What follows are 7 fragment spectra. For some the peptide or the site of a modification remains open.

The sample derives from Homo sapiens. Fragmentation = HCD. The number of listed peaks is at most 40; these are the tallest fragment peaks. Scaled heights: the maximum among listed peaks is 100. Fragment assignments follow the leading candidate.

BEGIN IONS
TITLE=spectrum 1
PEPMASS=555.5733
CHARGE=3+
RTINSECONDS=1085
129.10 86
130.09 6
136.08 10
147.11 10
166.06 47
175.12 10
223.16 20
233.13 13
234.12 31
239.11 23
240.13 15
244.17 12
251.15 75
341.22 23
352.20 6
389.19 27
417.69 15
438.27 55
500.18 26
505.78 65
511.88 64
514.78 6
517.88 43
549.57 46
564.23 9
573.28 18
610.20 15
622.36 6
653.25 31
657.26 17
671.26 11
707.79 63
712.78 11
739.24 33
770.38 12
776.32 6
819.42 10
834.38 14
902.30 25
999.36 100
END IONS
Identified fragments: 610.20 -> y4, 739.24 -> y5 +E, 902.30 -> y6 +Y, 999.36 -> y7 +P, 500.18 -> y7 2+, 564.23 -> y8 2+ +K, 657.26 -> y10 2+ +GE, 707.79 -> y11 2+ +T, 776.32 -> y12 2+ +H, 517.88 -> y12 3+, 251.15 -> b2 +IH, 352.20 -> b3 +T, 223.16 -> a2, 549.57 -> precursor-H2O 3+, 136.08 -> Imm-Y
Likeliest peptide: IHTGEKPYEC[+57.0215]N[+0.9840]RC[+57.0215] (0.90)
Formula: C68H105N21O24S2
Monoisotopic mass: 1663.7083 Da
Precursor error: -6.1 ppm
Residues the ladder does not order: G4-E5, C10-C13

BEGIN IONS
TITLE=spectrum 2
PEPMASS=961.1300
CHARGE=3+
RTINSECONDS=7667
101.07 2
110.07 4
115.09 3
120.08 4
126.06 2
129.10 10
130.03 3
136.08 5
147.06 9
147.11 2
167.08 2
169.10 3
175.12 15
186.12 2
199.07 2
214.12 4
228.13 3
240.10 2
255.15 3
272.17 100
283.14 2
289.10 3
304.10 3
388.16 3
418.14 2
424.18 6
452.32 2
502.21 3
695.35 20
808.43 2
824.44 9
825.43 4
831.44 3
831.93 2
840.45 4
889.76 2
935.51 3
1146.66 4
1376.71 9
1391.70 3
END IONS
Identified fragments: 175.12 -> y1 +R, 272.17 -> y2 +P, 695.35 -> y6, 808.43 -> y7 +I, 1146.66 -> y10 +PIK, 824.44 -> y14 2+, 889.76 -> y22 3+, 255.15 -> y2-NH3, 424.18 -> PPND internal, 452.32 -> PIKI internal, 502.21 -> PPC[+57.0215]F internal, 120.08 -> Imm-F
Likeliest peptide: VDC[+57.0215]ERTC[+57.0215]AQ[+0.9840]LPPC[+57.0215]FPIKIPPNDPR (0.80) or VDC[+57.0215]ERTC[+57.0215]AQLPPC[+57.0215]FPIKIPPNDPR selected as M+1 (0.10)

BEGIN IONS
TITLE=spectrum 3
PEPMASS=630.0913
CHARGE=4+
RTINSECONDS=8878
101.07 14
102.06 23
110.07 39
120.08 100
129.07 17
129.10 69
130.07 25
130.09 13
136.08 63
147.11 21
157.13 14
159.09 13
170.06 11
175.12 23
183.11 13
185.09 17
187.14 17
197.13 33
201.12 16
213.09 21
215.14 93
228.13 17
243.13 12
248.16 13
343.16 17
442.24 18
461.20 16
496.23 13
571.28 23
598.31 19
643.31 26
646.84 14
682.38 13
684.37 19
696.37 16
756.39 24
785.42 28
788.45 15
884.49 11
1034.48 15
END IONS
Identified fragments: 147.11 -> y1 +K, 248.16 -> y2 +T, 442.24 -> y4 +GH, 571.28 -> y5 +E, 684.37 -> y6 +L, 785.42 -> y7 +T, 884.49 -> y8 +V, 788.45 -> y14 2+, 243.13 -> b2 +EI, 129.10 -> y1-H2O, 130.09 -> y1-NH3, 102.06 -> a1, 215.14 -> a2, 228.13 -> GGL internal, 343.16 -> DGGL internal, 110.07 -> Imm-H
Likeliest peptide: EIPDGGLM[+15.9949]LPLREPVVTLEGHTK (0.90)
Formula: C111H185N29O35S
Monoisotopic mass: 2516.3309 Da
Precursor error: +2.1 ppm
Residues the ladder does not order: E1-I2, P3-L9, P10-V15, G20-H21

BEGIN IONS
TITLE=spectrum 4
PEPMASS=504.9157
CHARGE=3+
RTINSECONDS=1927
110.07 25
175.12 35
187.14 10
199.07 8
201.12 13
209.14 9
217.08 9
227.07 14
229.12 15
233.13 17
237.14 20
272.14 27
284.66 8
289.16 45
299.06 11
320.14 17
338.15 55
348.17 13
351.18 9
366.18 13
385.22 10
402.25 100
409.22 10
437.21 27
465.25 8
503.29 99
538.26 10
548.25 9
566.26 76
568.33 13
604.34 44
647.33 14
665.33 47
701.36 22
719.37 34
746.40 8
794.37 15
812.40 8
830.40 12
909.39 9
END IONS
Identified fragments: 175.12 -> y1 +R, 289.16 -> y2 +N, 402.25 -> y3 +L, 503.29 -> y4 +T, 604.34 -> y5 +T, 719.37 -> y6 +D, 338.15 -> b3 +AEH, 437.21 -> b4 +V, 566.26 -> b5 +E, 665.33 -> b6 +V, 794.37 -> b7 +E, 909.39 -> b8 +D, 272.14 -> y2-NH3, 385.22 -> y3-NH3, 701.36 -> y6-H2O, 351.18 -> y6-H2O 2+, 830.40 -> y7-H2O, 320.14 -> b3-H2O, 548.25 -> b5-H2O, 409.22 -> a4, 538.26 -> a5, 199.07 -> DT-H2O internal, 201.12 -> VE-CO internal, 209.14 -> HV-CO internal, 217.08 -> DT internal, 229.12 -> VE internal, 237.14 -> HV internal, 348.17 -> EHV-H2O internal, 366.18 -> EHV internal, 465.25 -> HVEV internal, 110.07 -> Imm-H
Likeliest peptide: AEHVEVEDTTLNR (0.99)
Formula: C62H101N19O25
Monoisotopic mass: 1511.7216 Da
Precursor error: +2.4 ppm
Residues the ladder does not order: A1-H3

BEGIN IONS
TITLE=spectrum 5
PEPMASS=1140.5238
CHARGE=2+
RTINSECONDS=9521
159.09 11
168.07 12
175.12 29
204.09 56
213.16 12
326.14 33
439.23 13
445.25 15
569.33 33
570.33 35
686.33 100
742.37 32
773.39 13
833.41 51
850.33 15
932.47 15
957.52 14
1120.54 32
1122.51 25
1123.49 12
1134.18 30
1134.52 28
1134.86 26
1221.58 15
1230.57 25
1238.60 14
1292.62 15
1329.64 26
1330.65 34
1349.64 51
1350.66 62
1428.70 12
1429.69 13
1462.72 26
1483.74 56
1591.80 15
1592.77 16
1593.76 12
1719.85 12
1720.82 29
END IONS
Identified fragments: 175.12 -> y1 +R, 686.33 -> y5, 833.41 -> y6 +F, 932.47 -> y7 +V, 1120.54 -> y9 +TS, 1221.58 -> y10 +T, 1292.62 -> y11 +A, 1349.64 -> y12 +G, 1462.72 -> y13 +I, 1591.80 -> y14 +E, 1719.85 -> y16 +GA, 1350.66 -> y12 iso1
Likeliest peptide: [+42.0106]-IC[+57.0215]NMGAEIGATTSVFPYNHR (0.90)
Formula: C98H150N28O31S2
Monoisotopic mass: 2279.0463 Da
Precursor error: -5.8 ppm
Residues the ladder does not order: I1-M4, G5-A6, T12-S13, P16-H19

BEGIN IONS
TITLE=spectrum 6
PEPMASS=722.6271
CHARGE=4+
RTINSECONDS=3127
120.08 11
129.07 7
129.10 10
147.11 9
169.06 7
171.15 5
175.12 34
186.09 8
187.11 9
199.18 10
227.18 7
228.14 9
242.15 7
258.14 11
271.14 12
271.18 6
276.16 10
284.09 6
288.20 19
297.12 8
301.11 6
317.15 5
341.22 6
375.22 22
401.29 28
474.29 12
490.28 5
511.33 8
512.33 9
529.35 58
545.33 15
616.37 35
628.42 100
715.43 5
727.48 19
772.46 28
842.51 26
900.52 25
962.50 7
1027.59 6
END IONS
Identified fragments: 147.11 -> y1 +K, 276.16 -> y2 +E, 375.22 -> y3 +V, 474.29 -> y4 +V, 545.33 -> y5 +A, 616.37 -> y6 +A, 715.43 -> y7 +V, 772.46 -> y8 +G, 900.52 -> y10 +GA, 129.10 -> y1-H2O, 258.14 -> y2-H2O, 186.09 -> GAG internal, 228.14 -> AGV internal, 242.15 -> VAA internal, 271.14 -> AAQ internal, 341.22 -> VAAV internal
Likeliest peptide: [+43.0058]-MVLEVC[+57.0215]QAVSQRAAQLC[+57.0215]GAGVAAVVEK (0.90)
Formula: C120H207N37O39S3
Monoisotopic mass: 2886.4514 Da
Precursor error: +9.6 ppm
Residues the ladder does not order: M1-C17, G18-A19

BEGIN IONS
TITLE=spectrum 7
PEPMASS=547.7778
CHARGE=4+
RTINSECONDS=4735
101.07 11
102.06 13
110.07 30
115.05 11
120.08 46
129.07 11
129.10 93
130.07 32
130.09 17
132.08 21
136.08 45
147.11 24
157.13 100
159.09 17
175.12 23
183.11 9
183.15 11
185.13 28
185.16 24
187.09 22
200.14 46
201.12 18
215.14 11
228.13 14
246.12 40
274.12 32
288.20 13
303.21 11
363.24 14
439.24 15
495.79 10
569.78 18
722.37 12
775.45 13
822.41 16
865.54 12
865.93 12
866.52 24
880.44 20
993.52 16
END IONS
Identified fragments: 147.11 -> y1 +K, 722.37 -> y7, 880.44 -> y9 +SA, 993.52 -> y10 +L, 822.41 -> y16 2+, 865.93 -> y17 2+ +S, 185.13 -> b2 +AI, 129.10 -> y1-H2O, 130.09 -> y1-NH3, 157.13 -> a2, 110.07 -> Imm-H
Likeliest peptide: AISWSPDSTHLLSASGDKTSK (0.90)
Formula: C94H150N26O34
Monoisotopic mass: 2187.0808 Da
Precursor error: +0.6 ppm
Residues the ladder does not order: A1-I2, S3-W4, P6-L11, S13-A14, S15-S20